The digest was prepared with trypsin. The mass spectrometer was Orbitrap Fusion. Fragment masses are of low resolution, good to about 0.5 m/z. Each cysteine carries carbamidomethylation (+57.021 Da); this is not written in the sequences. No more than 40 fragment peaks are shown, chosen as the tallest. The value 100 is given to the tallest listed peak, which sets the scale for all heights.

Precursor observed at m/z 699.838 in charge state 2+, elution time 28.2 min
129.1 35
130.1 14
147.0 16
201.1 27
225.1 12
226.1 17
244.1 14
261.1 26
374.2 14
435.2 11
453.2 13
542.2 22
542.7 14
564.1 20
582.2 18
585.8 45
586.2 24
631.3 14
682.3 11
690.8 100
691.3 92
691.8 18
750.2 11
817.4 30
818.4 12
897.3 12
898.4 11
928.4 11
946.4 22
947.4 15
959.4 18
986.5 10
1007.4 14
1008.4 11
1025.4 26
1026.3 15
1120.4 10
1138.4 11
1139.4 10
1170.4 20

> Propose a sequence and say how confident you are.
EVSHEWEQLNK (almost certain)

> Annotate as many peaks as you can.
y1-H2O = 129.1, y1 = 147.0, a2 = 201.1, y2-NH3 = 244.1, y2 = 261.1, y3 = 374.2, b4-H2O = 435.2, b4 = 453.2, y8^2 = 542.2, b5-H2O = 564.1, b5 = 582.2, y9^2 = 585.8, y5 = 631.3, parent-H2O^2 = 690.8, b6-H2O = 750.2, y6 = 817.4, y6+i = 818.4, b7 = 897.3, y7-H2O = 928.4, y7 = 946.4, y7+i = 947.4, b8-H2O = 1007.4, b8 = 1025.4, b8+i = 1026.3, b9-H2O = 1120.4, b9 = 1138.4, b9+i = 1139.4, y9 = 1170.4

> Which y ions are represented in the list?
y1, y2, y3, y5, y6, y7, y8 and y9.

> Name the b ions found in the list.
b4, b5, b7, b8 and b9.

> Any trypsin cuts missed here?
None were missed.